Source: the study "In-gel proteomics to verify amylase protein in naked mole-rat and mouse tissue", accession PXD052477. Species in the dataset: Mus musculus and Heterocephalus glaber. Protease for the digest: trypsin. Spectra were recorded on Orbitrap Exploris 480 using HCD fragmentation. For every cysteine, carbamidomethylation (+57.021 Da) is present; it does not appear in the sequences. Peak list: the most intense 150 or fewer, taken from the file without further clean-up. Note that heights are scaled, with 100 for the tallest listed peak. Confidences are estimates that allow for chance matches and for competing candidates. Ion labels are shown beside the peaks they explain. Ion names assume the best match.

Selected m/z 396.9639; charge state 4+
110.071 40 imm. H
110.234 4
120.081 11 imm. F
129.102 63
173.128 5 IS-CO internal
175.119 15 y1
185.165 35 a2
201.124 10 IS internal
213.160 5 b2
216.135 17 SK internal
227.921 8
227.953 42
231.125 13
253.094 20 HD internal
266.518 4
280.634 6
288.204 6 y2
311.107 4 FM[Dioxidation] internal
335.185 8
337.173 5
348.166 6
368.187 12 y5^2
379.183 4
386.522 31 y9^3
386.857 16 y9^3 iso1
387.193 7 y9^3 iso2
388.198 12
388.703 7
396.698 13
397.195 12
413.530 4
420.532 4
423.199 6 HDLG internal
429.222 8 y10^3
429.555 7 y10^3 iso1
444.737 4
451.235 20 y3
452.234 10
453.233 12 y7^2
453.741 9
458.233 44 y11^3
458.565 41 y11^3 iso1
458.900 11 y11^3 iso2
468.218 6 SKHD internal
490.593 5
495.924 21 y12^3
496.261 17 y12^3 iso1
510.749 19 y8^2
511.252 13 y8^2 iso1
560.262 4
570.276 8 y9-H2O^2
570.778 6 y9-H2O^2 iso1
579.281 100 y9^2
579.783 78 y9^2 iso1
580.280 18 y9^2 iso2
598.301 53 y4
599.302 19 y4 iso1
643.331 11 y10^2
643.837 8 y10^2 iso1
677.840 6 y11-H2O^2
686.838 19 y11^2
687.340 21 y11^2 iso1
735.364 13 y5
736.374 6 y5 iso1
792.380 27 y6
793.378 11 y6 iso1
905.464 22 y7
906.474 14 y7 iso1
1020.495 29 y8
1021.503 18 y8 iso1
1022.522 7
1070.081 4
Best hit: VISKHDLGHFM[Dioxidation]LR, probability 90%
Modifications: dioxidation on M11
Precursor error: +1.4 ppm
Matched intensity: 79%
Bond coverage: 12 of 12
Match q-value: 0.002
Observed mass: 1583.826 Da
Stretches of unproven order: none